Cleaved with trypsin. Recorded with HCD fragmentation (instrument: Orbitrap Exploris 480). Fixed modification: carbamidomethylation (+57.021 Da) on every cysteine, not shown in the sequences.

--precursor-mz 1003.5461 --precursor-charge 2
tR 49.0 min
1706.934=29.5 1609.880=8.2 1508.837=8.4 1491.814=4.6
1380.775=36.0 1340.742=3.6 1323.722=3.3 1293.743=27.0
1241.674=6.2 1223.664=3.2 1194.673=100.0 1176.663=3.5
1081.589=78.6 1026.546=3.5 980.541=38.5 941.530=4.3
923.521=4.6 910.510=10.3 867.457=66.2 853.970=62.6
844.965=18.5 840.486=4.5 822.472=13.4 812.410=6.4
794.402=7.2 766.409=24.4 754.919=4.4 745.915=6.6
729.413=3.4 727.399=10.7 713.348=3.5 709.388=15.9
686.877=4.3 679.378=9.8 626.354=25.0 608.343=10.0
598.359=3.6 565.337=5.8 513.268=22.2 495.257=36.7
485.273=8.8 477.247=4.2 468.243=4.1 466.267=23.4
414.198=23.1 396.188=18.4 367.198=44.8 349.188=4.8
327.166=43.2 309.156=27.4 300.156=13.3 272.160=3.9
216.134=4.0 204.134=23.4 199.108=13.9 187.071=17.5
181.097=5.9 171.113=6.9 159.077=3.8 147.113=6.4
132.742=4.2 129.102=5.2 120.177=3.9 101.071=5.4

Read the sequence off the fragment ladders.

Precursor m/z 1003.5461 at 2+ works out to 2005.078 Da neutral mass.

y ions in order from the C-terminus, measured from water plus a proton (19.018):
y1 147.113: +128.095 = K
y2 204.134: +57.021 = G
y3 367.198: +163.064 = Y
y4 466.267: +99.069 = V
y5 565.337: +99.070 = V
y6 679.378: +114.041 = N
y7 766.409: +87.031 = S
y8 867.457: +101.048 = T
y9 980.541: +113.084 = L/I
y10 1081.589: +101.048 = T
y11 1194.673: +113.084 = L/I
y12 1293.743: +99.070 = V
y13 1380.775: +87.032 = S
y14 1508.837: +128.062 = Q
y15 1609.880: +101.043 = T
y16 1706.934: +97.054 = P
Subtracting the last y ion from MH+: 299.15 = maybe L/I + W; order not shown

b series, N-terminal residue first, counted from a proton (1.007):
b ion 187.071: +186.064 = maybe W, or A + D, or E + G; order not shown
b ion 300.156: +113.085 = L/I
b ion 713.348: +413.192 = a stretch of undetermined residues
b ion 812.410: +99.062 = V
b ion 1026.546: +214.136 = maybe L/I + T; order not shown

Together the steps give {186.064}LPTQSVLTLTSNVVYGK, with each open stretch written as its mass. L is written for L/I.

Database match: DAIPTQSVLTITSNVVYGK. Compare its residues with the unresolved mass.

The gap of 186.064 is DA, calculated 186.064.
Calculated mass 2005.073 Da; observed 2005.078 Da.

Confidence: very high, 99%
Interpreted peaks: 147.113 -> y1+ +K, 204.134 -> y2+ +G, 367.198 -> y3+ +Y, 466.267 -> y4+ +V, 565.337 -> y5+ +V, 679.378 -> y6+ +N, 766.409 -> y7+ +S, 867.457 -> y8+ +T, 980.541 -> y9+ +I, 1081.589 -> y10+ +T, 1194.673 -> y11+ +L, 1293.743 -> y12+ +V, 1380.775 -> y13+ +S, 1508.837 -> y14+ +Q, 754.919 -> y14++, 1609.880 -> y15+ +T, 1706.934 -> y16+ +P, 853.970 -> y16++, 910.510 -> y17++ +I, 187.071 -> b2+ +DA, 300.156 -> b3+ +I, 713.348 -> b7+, 812.410 -> b8+ +V, 1026.546 -> b10+ +LT, 129.102 -> y1-H2O+, 349.188 -> y3-H2O+, 1176.663 -> y11-H2O+, 1491.814 -> y14-NH3+, 745.915 -> y14-H2O++, 844.965 -> y16-H2O++, 794.402 -> b8-H2O+, 159.077 -> a2+, 272.160 -> a3+, 171.113 -> internal PT-CO, 181.097 -> internal PT-H2O, 199.108 -> internal PT, 309.156 -> internal PTQ-H2O, 327.166 -> internal PTQ, 414.198 -> internal PTQS, 513.268 -> internal PTQSV, 626.354 -> internal PTQSVL, 101.071 -> immonium Q